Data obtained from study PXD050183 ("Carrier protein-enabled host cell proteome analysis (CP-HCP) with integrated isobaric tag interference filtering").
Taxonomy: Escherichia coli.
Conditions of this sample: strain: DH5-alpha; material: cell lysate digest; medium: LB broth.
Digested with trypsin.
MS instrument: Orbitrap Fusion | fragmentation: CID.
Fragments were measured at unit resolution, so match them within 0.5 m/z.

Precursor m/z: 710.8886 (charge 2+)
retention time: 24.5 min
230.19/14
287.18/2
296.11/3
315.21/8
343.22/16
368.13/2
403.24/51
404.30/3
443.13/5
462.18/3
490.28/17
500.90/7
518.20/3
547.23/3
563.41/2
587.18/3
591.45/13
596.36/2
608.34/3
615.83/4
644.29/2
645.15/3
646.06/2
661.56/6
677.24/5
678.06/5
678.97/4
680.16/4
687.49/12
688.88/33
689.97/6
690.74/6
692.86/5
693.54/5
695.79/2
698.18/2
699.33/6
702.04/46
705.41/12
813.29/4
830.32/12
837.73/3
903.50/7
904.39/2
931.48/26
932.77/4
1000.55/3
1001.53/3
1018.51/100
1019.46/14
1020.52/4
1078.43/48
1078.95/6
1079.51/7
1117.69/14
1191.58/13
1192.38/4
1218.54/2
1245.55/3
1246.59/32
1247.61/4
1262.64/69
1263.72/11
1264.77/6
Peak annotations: 287.18: y2-NH3; 315.21: a1; 343.22: b1; 403.24: y3; 404.30: y3 M+1; 490.28: b2; 518.20: y4; 563.41: a3; 591.45: b3; 687.49: b4-H2O; 699.33: y6-NH3; 702.04: parent-H2O²⁺; 705.41: b4; 813.29: y7-NH3; 830.32: y7; 903.50: b6; 904.39: b6 M+1; 931.48: y8; 1000.55: b7-H2O; 1018.51: b7; 1019.46: b7 M+1; 1078.43: y9; 1117.69: b8; 1246.59: b9; 1247.61: b9 M+1
Proposed peptide: (tmt)-LFTNPTDVER (very strong)
Modifications: a TMT 6/10/11-plex tag on the N-terminus
Mass error: +4.6 ppm
Share of listed intensity explained: 62%
Cleavages seen: 8 of 9
Source protein: PTS system mannose-specific EIIAB component (manX, P69799)
Position in protein: 243-252
Protein's organism: Escherichia coli
Precursor neutral mass: 1419.763 Da
Stretches of unproven order: P5-T6